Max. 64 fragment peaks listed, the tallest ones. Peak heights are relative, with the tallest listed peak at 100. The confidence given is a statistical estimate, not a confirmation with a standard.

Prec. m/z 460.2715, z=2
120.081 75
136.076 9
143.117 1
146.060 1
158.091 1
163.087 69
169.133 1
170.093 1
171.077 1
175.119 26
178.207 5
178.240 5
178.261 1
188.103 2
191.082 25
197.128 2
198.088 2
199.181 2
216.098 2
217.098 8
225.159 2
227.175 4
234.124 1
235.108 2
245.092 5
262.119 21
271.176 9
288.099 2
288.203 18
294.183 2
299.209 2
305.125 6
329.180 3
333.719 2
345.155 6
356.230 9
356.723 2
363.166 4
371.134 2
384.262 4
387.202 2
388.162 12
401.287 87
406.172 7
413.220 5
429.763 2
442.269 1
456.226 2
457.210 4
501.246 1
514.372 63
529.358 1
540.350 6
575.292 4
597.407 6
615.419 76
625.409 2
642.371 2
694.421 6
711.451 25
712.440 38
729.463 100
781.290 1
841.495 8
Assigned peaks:
175.119: y1
288.203: y2
401.287: y3
514.372: y4
615.419: y5
729.463: y6
191.082: b1
305.125: b2
406.172: b3
158.091: y1-NH3
271.176: y2-NH3
384.262: y3-NH3
597.407: y5-H2O
299.209: y5-H2O^2
711.451: y6-H2O
712.440: y6-NH3
356.230: y6-H2O^2
356.723: y6-NH3^2
288.099: b2-NH3
388.162: b3-H2O
501.246: b4-H2O
163.087: a1
188.103: int(NT-CO)
198.088: int(NT-H2O)
199.181: int(II-CO)
216.098: int(NT)
227.175: int(II)
329.180: int(NTI)
442.269: int(NTII)
120.081: imm. F
Leading candidate: [+43.0058]-FNTIILR
How sure: probable, 90%
Molecular formula: C42H70N12O11
Calculated mass: 918.5287 Da
Explained intensity: 84%
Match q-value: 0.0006

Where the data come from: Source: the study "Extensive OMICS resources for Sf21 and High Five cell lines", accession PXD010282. Species in the dataset: Spodoptera frugiperda and Trichoplusia ni. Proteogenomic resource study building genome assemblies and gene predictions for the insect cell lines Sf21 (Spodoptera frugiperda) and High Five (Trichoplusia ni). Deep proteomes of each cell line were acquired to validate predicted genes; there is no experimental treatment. Experimental condition: strain: High Five; material: cells; extract: tryptic peptides, high pH reversed-phase prefractionated; method: MaxQuant Andromeda peak list, HCD FTMS. The digest was prepared with trypsin. Fragments with a clear isotope pattern were recalculated as singly charged ions.